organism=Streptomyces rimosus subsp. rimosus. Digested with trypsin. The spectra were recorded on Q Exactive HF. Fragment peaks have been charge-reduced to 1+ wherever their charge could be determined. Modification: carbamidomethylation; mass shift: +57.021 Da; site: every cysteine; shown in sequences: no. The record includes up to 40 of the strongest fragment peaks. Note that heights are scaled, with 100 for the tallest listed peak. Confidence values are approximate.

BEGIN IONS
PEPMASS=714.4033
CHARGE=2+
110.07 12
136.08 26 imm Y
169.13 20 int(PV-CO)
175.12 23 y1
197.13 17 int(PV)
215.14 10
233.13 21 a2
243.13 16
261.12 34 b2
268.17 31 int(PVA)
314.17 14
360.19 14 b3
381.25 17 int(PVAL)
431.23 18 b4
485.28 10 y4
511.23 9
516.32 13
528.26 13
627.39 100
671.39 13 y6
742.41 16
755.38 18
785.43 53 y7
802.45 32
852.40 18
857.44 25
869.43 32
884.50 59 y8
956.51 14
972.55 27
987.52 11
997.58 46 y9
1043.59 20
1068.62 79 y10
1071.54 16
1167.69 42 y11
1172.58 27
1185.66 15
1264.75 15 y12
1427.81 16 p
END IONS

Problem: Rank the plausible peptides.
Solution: YPVALVNSVNPVR
Estimated confidence: 99%
Lower-ranked matches: none in contention

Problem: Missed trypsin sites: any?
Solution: It has none.

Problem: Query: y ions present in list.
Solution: y1, y4, y6, y7, y8, y9, y10, y11 and y12.